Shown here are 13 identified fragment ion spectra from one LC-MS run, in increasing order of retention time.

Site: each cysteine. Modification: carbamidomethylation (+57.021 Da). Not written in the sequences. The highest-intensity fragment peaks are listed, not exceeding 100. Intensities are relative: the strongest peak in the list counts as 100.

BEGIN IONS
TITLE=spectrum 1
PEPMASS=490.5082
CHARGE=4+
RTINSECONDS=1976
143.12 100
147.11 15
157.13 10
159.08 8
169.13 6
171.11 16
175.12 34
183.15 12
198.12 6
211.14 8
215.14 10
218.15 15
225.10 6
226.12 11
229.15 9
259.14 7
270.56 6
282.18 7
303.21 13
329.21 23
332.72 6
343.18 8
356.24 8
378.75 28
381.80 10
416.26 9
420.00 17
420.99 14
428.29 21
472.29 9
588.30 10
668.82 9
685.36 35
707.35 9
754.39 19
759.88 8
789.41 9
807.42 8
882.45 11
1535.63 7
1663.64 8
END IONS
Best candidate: GISAIENHSNWHGKPLAK 0.90
Fragment assignments:
- y1 +K, 147.11
- y2 +A, 218.15
- y4 +PL, 428.29
- b2 +GI, 171.11
- a2, 143.12
- internal-PLA, 282.18

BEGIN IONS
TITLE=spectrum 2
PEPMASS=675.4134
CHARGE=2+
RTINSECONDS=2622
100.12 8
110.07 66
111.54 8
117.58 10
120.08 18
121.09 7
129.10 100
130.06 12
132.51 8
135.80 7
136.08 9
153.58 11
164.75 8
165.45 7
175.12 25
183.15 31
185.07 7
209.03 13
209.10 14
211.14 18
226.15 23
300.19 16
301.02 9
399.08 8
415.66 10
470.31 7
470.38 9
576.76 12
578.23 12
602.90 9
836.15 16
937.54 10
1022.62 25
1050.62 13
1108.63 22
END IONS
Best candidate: KLGVTRPANLPIA 0.90
Fragment assignments:
- y3 +PIA, 300.19
- y11, 1108.63
- b9, 937.54

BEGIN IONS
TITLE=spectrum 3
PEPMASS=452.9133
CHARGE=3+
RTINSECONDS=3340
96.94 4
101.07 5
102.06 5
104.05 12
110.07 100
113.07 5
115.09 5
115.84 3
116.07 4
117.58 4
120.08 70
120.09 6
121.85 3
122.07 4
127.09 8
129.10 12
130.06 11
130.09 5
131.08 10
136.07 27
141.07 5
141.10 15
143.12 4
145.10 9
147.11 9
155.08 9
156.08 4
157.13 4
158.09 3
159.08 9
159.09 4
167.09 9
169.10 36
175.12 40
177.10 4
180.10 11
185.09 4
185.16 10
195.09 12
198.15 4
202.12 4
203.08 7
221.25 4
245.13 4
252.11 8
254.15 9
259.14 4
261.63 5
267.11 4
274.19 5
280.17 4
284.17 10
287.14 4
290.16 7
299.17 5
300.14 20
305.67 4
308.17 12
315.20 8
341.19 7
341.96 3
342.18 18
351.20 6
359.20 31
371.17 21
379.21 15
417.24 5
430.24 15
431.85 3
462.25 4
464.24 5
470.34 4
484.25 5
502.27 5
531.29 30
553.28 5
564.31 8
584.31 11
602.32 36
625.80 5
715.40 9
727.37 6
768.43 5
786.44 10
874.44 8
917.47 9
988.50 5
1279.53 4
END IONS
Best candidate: ASLPAMAIATAPSR 0.99
Fragment assignments:
- y1 +R, 175.12
- y3 +PS, 359.20
- y3^2, 180.10
- y4 +A, 430.24
- y5 +T, 531.29
- y6 +A, 602.32
- y7 +I, 715.40
- y8 +A, 786.44
- b2 +AS, 159.08
- y1-NH3, 158.09
- y3-H2O, 341.19
- y3-NH3, 342.18
- y6-H2O, 584.31
- y8-H2O, 768.43
- b2-H2O, 141.07
- b3-H2O, 254.15
- b4-H2O, 351.20
- b6-H2O, 553.28
- a2, 131.08
- internal-PAM, 300.14
- internal-PAMA, 371.17
- internal-PAMAI, 484.25
- immonium M, 104.05
Looks chimeric with: HGLAIGHGHGPTDHFYFLER [z=5] - b2 195.09, b3 308.17, b4 379.21, y3 417.24, y4 564.31, y5 727.37, y6 874.44

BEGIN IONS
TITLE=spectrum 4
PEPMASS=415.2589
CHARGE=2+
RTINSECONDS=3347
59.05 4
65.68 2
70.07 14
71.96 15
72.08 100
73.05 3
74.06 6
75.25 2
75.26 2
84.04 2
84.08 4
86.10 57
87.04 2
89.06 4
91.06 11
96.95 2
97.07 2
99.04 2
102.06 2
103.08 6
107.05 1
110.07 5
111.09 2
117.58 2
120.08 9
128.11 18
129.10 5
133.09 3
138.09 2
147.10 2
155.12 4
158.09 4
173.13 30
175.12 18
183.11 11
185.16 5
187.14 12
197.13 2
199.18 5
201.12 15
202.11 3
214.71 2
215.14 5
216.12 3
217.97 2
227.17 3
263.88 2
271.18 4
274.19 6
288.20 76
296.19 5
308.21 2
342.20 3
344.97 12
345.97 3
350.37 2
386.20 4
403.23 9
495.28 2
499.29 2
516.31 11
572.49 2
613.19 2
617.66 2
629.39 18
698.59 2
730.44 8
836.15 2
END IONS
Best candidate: VTLLDLR 0.99
Fragment assignments:
- y1 +R, 175.12
- y2 +L, 288.20
- y3 +D, 403.23
- y4 +L, 516.31
- y5 +L, 629.39
- y6 +T, 730.44
- b2 +VT, 201.12
- y1-NH3, 158.09
- y2-NH3, 271.18
- y3-NH3, 386.20
- b2-H2O, 183.11
- b3-H2O, 296.19
- a2, 173.13
- internal-TL-CO, 187.14
- internal-TL-H2O, 197.13
- internal-LL-CO, 199.18
- internal-TL, 215.14
- internal-LL, 227.17
- internal-LLD, 342.20
- immonium V, 72.08
- immonium T, 74.06
- immonium L/I, 86.10

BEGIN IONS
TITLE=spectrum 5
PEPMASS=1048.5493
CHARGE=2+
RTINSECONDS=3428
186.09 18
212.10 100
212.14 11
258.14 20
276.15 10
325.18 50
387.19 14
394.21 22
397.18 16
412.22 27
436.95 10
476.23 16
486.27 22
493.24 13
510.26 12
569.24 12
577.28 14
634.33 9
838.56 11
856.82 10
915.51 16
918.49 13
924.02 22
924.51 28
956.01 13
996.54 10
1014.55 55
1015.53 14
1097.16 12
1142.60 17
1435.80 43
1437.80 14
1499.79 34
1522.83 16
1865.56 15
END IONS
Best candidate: ANPNLSPLM[+15.9949]KPLNLTAEEK 0.90
Fragment assignments:
- y2 +EK, 276.15
- y4 +AE, 476.23
- y5 +T, 577.28
- y9, 1014.55
- y13, 1499.79
- y17^2, 956.01
- b2 +AN, 186.09
- b4 +PN, 397.18
- b5 +L, 510.26
- y2-H2O, 258.14
- y3-H2O, 387.19
- y9-H2O, 996.54
- y13-CH4SO, 1435.80
- y14-CH4SO, 1522.83
- b5-NH3, 493.24
- internal-PNL, 325.18
- internal-PNLS, 412.22
- internal-PLM[+15.9949]K, 486.27

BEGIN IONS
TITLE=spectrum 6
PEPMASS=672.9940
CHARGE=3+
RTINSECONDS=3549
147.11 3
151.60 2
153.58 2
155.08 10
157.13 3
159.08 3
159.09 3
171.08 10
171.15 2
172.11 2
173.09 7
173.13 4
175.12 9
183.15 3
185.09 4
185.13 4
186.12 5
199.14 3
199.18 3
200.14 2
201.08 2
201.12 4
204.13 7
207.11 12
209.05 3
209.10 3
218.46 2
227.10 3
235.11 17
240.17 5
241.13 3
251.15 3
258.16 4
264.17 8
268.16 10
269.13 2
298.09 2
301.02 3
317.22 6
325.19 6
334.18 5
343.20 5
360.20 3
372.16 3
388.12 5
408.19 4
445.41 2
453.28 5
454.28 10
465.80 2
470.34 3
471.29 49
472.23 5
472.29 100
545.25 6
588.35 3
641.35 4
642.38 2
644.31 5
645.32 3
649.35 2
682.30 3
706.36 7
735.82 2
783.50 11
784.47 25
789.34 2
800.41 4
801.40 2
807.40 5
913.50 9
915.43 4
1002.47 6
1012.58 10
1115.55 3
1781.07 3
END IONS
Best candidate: AEQEM[+15.9949]LALLSDGVVHCTK 0.90
Fragment assignments:
- y1 +K, 147.11
- y3 +CT, 408.19
- y4 +H, 545.25
- y5 +V, 644.31
- y7 +GV, 800.41
- y8 +D, 915.43
- y9 +S, 1002.47
- y10 +L, 1115.55
- b2 +AE, 201.08
- b7, 789.34
- a2, 173.09

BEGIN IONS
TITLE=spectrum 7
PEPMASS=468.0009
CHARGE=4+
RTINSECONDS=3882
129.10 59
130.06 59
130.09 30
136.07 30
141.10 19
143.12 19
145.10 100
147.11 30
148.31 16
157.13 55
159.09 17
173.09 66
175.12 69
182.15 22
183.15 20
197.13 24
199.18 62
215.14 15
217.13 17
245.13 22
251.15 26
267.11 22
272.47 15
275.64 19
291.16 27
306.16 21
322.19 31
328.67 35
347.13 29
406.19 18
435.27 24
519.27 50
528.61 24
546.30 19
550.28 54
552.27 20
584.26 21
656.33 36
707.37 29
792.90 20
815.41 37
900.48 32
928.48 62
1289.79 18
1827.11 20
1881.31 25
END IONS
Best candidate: TALPLRDDFAIHLDGSK 0.90
Fragment assignments:
- y1 +K, 147.11
- y3 +GS, 291.16
- y4 +D, 406.19
- y5 +L, 519.27
- y6 +H, 656.33
- y6^2, 328.67
- y14^3, 528.61
- b2 +TA, 173.09
- y1-H2O, 129.10
- y1-NH3, 130.09
- a2, 145.10
- internal-AIH, 322.19
- internal-AIHL, 435.27

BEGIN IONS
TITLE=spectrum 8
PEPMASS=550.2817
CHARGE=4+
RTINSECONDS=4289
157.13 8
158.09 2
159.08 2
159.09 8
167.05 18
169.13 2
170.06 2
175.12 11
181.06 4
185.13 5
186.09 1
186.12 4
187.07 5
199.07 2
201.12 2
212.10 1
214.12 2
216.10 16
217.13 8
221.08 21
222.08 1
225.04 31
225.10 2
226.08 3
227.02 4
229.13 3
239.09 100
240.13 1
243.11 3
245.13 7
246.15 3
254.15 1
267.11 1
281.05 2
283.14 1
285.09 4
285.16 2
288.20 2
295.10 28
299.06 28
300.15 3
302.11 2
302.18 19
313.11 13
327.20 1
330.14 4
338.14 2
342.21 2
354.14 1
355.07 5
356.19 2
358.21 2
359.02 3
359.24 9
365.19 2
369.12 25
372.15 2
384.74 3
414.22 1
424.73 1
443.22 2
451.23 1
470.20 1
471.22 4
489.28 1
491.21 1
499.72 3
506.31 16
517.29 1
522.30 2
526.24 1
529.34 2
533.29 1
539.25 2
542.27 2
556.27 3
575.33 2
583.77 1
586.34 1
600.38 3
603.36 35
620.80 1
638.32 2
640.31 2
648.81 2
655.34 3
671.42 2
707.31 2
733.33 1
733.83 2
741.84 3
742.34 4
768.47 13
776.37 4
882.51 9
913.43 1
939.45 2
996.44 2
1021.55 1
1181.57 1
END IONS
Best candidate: WDGKGYPHGLQGEGIPFLAR 0.99
Fragment assignments:
- y1 +R, 175.12
- y2 +A, 246.15
- y3 +L, 359.24
- y4 +F, 506.31
- y5 +P, 603.36
- y5^2, 302.18
- b2 +WD, 302.11
- b6, 707.31
- b8^2 +PH, 471.22
- b9^2 +G, 499.72
- b10^2 +L, 556.27
- b12^2 +QG, 648.81
- b14^2 +EG, 741.84
- y1-NH3, 158.09
- y2-NH3, 229.13
- y3-NH3, 342.21
- y4-NH3, 489.28
- y5-NH3, 586.34
- b4-NH3, 470.20
- b5-H2O, 526.24
- b9-NH3^2, 491.21
- b14-NH3^2, 733.33
- internal-EGI, 300.15
- internal-GLQG, 356.19
- internal-IPF, 358.21
- internal-QGEG, 372.15
- immonium W, 159.09
- b14-NH3^2+i, 733.83
- b14^2+i, 742.34

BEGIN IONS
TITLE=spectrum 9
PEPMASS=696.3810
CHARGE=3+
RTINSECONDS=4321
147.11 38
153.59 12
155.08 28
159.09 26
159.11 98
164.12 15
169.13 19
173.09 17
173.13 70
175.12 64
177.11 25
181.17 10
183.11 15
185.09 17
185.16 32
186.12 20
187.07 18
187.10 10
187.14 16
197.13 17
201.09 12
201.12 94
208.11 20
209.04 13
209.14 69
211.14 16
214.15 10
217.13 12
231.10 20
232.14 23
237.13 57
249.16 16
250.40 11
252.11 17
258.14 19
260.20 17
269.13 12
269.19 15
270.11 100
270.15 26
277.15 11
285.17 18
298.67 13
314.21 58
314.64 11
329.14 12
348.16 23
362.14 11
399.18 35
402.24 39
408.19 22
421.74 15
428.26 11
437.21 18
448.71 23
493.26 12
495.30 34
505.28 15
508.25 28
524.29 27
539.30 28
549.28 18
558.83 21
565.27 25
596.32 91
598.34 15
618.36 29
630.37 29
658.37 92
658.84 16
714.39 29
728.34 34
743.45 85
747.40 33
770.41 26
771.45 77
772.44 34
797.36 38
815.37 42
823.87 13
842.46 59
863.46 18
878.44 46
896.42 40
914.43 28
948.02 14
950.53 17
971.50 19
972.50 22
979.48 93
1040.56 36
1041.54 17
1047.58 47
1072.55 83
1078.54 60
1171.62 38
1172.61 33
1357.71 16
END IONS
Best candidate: RQPLYLPGDPSNNVYLLK 0.90
Fragment assignments:
- y1 +K, 147.11
- y2 +L, 260.20
- y3^2 +L, 187.14
- y8, 950.53
- y9 +P, 1047.58
- y9^2, 524.29
- y12^2 +PGD, 658.84
- b2 +RQ, 285.17
- b4 +PL, 495.30
- b5 +Y, 658.37
- b6 +L, 771.45
- b9 +PGD, 1040.56
- a5, 630.37
- a6, 743.45
Looks chimeric with: HVEAAGYSVVTEFVGHGIGR [z=3] - y1 175.12, y2 232.14, b2 237.13, y4 402.24, b4 437.21, b5 508.25, y5 539.30, b6 565.27, y6 596.32, b8 815.37, y8 842.46, b9 914.43, y9 971.50, y10 1072.55, y11 1171.62, y13 1357.71

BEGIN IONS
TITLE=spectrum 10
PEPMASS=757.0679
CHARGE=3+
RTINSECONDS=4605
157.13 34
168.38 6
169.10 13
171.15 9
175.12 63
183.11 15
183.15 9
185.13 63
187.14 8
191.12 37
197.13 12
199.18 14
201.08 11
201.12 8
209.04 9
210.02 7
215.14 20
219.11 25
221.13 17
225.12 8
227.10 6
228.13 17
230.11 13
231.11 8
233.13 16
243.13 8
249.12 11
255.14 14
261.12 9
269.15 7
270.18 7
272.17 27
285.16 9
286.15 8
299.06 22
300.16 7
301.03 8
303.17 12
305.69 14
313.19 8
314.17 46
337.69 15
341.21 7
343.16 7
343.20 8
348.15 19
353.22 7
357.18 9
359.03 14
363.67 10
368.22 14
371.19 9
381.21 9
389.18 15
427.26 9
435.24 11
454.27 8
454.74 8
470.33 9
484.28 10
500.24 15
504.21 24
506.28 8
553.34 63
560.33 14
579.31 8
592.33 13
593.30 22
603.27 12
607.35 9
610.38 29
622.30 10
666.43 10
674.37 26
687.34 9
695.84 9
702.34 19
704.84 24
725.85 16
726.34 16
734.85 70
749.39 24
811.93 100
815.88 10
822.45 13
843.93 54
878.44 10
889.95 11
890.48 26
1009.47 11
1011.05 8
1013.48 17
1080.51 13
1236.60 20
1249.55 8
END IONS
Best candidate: LAELGVPYQDVVVPDVRPM[+15.9949]R 0.90
Fragment assignments:
- y1 +R, 175.12
- y5, 674.37
- y5^2, 337.69
- y10^2, 592.33
- y14^2, 843.93
- b2 +LA, 185.13
- b3 +E, 314.17
- b5 +LG, 484.28
- y5-CH4SO, 610.38
- y5-CH4SO^2, 305.69
- y7-CH4SO, 822.45
- y10-CH4SO^2, 560.33
- y14-CH4SO^2, 811.93
- a2, 157.13
- internal-LGV, 270.18
- internal-PYQ, 389.18
- internal-PYQD, 504.21
- internal-PYQDV, 603.27
- internal-PYQDVV, 702.34

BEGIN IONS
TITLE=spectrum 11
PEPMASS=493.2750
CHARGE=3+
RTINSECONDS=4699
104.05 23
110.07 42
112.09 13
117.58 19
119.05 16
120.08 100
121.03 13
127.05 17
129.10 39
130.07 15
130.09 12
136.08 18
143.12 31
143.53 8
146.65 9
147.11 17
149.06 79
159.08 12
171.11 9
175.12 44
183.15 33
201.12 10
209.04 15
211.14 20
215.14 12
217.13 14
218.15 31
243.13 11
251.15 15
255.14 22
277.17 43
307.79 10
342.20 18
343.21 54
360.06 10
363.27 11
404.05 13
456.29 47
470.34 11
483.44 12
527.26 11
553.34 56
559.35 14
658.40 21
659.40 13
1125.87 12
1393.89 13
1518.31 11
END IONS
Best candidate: FEIHLDGIPLAPR 0.90
Fragment assignments:
- y1 +R, 175.12
- y3 +AP, 343.21
- y4 +L, 456.29
- y5 +P, 553.34
- y5^2, 277.17
- b4, 527.26
- y2-NH3, 255.14
- immonium H, 110.07
- immonium R-NH3, 112.09
- immonium F, 120.08

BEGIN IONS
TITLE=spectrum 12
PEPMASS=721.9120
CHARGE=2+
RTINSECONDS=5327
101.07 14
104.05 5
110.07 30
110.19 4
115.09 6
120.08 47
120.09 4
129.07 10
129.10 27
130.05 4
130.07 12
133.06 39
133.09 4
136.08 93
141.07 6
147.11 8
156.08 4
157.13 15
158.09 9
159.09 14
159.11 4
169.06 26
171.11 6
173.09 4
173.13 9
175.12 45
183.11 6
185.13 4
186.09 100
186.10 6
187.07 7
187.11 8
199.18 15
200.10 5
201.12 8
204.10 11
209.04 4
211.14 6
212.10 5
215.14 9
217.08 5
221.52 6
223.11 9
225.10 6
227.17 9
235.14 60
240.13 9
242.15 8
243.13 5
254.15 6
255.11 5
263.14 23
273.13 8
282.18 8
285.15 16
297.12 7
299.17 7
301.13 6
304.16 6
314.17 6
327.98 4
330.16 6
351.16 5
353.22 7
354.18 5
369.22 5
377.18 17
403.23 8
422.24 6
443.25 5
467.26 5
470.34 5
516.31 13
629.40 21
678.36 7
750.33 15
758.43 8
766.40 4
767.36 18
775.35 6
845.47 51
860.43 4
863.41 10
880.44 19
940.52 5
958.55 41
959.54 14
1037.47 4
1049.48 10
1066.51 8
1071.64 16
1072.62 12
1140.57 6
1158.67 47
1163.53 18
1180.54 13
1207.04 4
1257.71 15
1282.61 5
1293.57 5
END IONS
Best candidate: GQVSLLSEILVER 0.99
Fragment assignments:
- y1 +R, 175.12
- y2 +E, 304.16
- y3 +V, 403.23
- y4 +L, 516.31
- y5 +I, 629.40
- y6 +E, 758.43
- y7 +S, 845.47
- y8 +L, 958.55
- y9 +L, 1071.64
- y10 +S, 1158.67
- b2 +GQ, 186.09
- b3 +V, 285.15
- b2-NH3, 169.06
- b4-H2O, 354.18
- b5-H2O, 467.26
- a2, 158.09
- internal-LSE, 330.16
- internal-LLSE, 443.25
- immonium Q, 101.07

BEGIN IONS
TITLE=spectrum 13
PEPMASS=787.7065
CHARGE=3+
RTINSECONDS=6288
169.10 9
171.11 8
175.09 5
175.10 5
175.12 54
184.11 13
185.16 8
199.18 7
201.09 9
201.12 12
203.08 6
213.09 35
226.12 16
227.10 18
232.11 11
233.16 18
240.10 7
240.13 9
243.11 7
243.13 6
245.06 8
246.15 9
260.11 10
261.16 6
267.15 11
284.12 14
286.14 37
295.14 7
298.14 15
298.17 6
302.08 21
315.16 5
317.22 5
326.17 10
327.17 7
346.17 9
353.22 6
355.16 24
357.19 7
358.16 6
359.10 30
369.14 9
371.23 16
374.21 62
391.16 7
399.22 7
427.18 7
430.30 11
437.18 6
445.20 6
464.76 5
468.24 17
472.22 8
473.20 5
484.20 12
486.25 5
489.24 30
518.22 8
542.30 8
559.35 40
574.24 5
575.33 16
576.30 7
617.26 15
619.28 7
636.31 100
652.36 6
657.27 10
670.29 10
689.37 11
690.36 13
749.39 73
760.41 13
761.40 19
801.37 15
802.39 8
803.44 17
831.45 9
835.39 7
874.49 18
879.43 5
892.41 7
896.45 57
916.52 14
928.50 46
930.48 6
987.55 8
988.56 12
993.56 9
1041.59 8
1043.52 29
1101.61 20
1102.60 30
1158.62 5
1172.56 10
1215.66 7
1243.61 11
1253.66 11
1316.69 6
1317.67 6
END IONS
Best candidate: LGDISYWGPEAEFFIFDQAR 0.99
Fragment assignments:
- y1 +R, 175.12
- y2 +A, 246.15
- y3 +Q, 374.21
- y4 +D, 489.24
- y5 +F, 636.31
- y6 +I, 749.39
- y7 +F, 896.45
- y8 +F, 1043.52
- y9 +E, 1172.56
- y10 +A, 1243.61
- b2 +LG, 171.11
- b3 +D, 286.14
- b4 +I, 399.22
- b5 +S, 486.25
- b7 +YW, 835.39
- b8 +G, 892.41
- y3-NH3, 357.19
- y4-NH3, 472.22
- y5-NH3, 619.28
- y7-NH3, 879.43
- b5-H2O, 468.24
- a4, 371.23
- internal-GPE, 284.12
- internal-PEA, 298.14
- internal-GPEA, 355.16
- internal-FDQ, 391.16
- internal-PEAE, 427.18
- internal-SYW, 437.18
Looks chimeric with: VLEPQELLALPDLPAALMQAAR [z=3] - y6 689.37, y7 760.41, y8 831.45, y9 928.50, b9 993.56, y10 1041.59, y12 1253.66

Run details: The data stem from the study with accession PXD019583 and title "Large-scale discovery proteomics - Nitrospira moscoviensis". Species: Nitrospira moscoviensis. Recorded for this sample: run type: fraction series; strain: M-1; genome: NZ_CP011801.1; material: cells; medium: NOB mineral salts medium with nitrite; setting: membrane bioreactor, steady state; extract: soluble protein fraction, high pH reversed-phase fractionated; fraction: high pH fraction 6. Proteolysis: trypsin. Recorded on Q Exactive.